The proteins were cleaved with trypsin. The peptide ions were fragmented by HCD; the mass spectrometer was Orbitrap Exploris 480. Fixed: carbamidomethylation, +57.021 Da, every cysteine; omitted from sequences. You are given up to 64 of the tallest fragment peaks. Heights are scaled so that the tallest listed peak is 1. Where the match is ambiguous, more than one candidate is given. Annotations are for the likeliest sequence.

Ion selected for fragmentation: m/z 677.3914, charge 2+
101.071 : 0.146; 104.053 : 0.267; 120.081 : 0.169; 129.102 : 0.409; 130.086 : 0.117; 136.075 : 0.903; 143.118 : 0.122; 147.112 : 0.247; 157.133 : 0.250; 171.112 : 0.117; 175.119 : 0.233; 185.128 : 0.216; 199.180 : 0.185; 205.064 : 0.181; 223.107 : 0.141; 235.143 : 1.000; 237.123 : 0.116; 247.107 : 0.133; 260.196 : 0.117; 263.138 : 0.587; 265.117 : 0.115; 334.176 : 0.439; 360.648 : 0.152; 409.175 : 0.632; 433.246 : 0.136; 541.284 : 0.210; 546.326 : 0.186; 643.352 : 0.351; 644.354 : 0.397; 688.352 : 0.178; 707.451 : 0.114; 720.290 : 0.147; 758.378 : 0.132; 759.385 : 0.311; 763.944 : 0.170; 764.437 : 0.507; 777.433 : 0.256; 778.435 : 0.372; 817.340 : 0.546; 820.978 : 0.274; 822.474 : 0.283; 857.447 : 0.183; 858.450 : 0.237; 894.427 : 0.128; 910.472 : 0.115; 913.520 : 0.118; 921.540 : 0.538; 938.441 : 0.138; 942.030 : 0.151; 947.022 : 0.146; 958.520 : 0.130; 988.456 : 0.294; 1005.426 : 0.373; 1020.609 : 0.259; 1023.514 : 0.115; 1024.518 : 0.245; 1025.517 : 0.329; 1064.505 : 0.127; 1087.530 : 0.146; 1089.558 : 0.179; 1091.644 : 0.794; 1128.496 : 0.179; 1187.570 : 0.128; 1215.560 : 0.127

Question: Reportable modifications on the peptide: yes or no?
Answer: No, none to report.

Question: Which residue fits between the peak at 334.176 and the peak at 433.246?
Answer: That is a gap of 99.070, so it matches valine (V) (residue mass 99.068).

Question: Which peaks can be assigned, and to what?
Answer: 147.112 y1; 707.451 y6; 822.474 y7; 921.540 y8; 1020.609 y9; 1091.644 y10; 546.326 y10++; 263.138 b2; 334.176 b3; 433.246 b4; 129.102 y1-H2O; 130.086 y1-NH3; 235.143 a2; 120.081 imm F; 136.075 imm Y

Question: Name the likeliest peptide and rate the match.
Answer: YVAVVDIATFKK - firm
Apparently also in the isolation window: LASYADCYVNDAFGTAHR (3+, m/z 677.64): 175.119 y1; 185.128 b2; 541.284 y5; 688.352 y6; 759.385 y7; 988.456 y9; 1087.530 y10